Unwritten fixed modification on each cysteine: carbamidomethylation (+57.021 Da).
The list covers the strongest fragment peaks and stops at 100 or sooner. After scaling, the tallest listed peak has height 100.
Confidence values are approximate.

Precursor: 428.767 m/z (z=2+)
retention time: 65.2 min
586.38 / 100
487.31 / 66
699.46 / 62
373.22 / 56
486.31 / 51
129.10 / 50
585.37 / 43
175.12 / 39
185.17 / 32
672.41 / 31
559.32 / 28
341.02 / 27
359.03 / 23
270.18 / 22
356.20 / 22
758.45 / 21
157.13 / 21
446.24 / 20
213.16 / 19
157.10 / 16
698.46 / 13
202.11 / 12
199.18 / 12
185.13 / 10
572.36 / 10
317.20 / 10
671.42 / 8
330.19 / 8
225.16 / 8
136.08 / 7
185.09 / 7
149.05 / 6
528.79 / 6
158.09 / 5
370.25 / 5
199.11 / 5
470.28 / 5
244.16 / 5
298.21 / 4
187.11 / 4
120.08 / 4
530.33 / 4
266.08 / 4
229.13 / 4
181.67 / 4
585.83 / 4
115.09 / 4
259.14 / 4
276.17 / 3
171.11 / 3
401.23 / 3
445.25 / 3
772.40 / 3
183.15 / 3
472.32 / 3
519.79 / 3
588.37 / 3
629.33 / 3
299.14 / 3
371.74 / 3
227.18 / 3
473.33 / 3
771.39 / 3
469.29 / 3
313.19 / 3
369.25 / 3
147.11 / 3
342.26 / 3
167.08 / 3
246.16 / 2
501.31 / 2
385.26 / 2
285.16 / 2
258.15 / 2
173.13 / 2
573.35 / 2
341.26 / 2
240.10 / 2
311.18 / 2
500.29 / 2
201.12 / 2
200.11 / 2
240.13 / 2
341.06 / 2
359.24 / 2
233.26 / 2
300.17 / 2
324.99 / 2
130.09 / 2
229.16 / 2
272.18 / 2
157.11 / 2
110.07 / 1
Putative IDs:
#1 ALLLEAAR (firm)
Modifications: none; Chemical formula: C38H69N11O11; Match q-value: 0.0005; Protein: Possible transcriptional regulatory protein (Probably TetR-family) (Rv3055, P95103); Location: 30-37; Species: Mycobacterium tuberculosis; Observed mass: 855.519 Da; Residues whose order the peaks leave open: A1-L2
Marked peaks: 175.12 -> y1, 246.16 -> y2, 317.20 -> y3, 446.24 -> y4, 559.32 -> y5, 672.41 -> y6, 185.13 -> b2, 298.21 -> b3, 157.11 -> y1-H2O, 158.09 -> y1-NH3, 229.13 -> y2-NH3, 300.17 -> y3-NH3, 157.13 -> a2
Likely interfering peptide: GVIVIPTR [z=2] - 157.10 -> b2, 270.18 -> b3, 276.17 -> y2, 369.25 -> b4, 373.22 -> y3, 486.31 -> y4, 585.37 -> y5, 698.46 -> y6

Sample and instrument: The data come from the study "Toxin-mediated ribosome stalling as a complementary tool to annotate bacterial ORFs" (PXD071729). Species: Mycobacterium tuberculosis H37Rv. enzyme=trypsin. Instrument: Orbitrap Eclipse.